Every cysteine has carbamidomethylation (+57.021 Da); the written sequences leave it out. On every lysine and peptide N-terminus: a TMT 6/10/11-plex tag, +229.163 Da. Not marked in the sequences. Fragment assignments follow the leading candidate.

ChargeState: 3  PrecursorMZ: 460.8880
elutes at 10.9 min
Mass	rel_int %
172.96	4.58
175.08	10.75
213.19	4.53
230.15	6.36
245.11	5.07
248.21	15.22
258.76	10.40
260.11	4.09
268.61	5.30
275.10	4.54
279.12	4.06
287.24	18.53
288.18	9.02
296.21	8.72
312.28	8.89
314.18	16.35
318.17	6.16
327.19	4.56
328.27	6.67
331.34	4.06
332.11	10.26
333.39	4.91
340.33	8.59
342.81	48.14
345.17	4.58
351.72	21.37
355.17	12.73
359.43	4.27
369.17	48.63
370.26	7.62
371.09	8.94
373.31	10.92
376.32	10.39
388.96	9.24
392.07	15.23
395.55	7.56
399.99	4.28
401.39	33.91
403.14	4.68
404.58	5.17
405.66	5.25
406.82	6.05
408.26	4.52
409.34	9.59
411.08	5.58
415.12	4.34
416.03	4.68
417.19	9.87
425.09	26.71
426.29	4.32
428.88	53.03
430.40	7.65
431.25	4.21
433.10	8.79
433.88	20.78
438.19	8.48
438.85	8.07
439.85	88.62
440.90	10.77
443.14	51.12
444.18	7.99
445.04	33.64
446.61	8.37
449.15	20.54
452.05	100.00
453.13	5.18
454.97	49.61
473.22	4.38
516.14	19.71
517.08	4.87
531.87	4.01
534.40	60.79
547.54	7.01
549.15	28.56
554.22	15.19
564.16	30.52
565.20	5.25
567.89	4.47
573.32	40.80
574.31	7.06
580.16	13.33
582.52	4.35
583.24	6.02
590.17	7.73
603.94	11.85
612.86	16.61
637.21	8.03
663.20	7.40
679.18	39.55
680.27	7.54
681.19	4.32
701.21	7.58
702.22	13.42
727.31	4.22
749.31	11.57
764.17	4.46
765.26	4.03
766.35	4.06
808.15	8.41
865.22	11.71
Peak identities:
175.08	y1 +R
312.28	y2 +H
369.17	y3 +G
516.14	y4 +F
258.76	y4^2
573.32	y5 +G
702.22	y6 +E
351.72	y6^2
409.34	y7^2 +D
401.39	b2 +GN
564.16	b3 +Y
679.18	b4 +D
808.15	b5 +E
865.22	b6 +G
433.10	b6^2
603.94	b9^2 +FGH
373.31	a2
287.24	b1 or y5^2
454.97	parent-H2O^3
370.26	y3 isotope
517.08	y4 isotope
565.20	b3 isotope
574.31	y5 isotope
680.27	b4 isotope
ID: GNYDEGFGHR
P(correct): 99%
Chemical formula: C57[13C]4H86N17[15N]O19 | Theoretical neutral mass: 1379.6421 Da | Precursor mass error: +0.0 ppm | Intensity explained: 31% | Backbone bonds with an ion: 8 of 9 | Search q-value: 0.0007 | Taxon: Homo sapiens | Precursor neutral mass: 1379.642 Da

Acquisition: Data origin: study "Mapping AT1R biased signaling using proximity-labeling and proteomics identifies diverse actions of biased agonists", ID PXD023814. The sample under study is from Homo sapiens. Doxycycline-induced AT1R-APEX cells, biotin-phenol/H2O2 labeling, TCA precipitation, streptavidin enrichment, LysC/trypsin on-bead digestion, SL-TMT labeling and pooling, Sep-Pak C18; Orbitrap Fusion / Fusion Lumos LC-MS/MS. Sample conditions: material: cells (streptavidin-enriched proximity-labeled proteins); genotype: doxycycline-inducible AT1R-APEX overexpression; extract: biotin-streptavidin enrichment; method: TMT multiplexed labeling, Orbitrap. Digestion protease: trypsin. Ions fragmented via CID. The fragment scans are low resolution (about ±0.5 m/z).